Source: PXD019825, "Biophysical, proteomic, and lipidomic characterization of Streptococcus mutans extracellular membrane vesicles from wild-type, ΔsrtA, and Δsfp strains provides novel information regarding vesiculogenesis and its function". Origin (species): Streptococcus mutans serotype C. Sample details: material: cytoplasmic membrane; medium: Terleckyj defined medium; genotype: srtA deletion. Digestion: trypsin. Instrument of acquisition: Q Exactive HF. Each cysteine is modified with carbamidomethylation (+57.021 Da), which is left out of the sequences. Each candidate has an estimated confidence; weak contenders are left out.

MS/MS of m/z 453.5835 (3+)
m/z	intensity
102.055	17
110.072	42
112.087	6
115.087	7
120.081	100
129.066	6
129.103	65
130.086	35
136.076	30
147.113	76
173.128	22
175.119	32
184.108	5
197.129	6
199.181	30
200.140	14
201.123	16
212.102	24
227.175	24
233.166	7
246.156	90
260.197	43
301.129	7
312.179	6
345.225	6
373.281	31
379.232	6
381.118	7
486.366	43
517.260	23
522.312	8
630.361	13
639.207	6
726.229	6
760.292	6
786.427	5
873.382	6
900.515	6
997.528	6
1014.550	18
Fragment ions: y_1+ 147.113 | y_2+ 260.197 | y_3+ 373.281 | y_4+ 486.366 | b_6+ 760.292 | b_7+ 873.382 | y_1-H2O+ 129.103 | y_1-NH3+ 130.086 | immonium E 102.055 | immonium H 110.072 | immonium Y 136.076
Best match: NYHEESLLLIK
ID confidence: confident
Modifications: none | Calculated monoisotopic mass: 1357.7242 Da | Error: +3.3 ppm | Share of listed intensity explained: 44% | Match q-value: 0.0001 | Organism: Streptococcus mutans | Neutral mass: 1357.729 Da | Order not shown by the fragments: N1-S6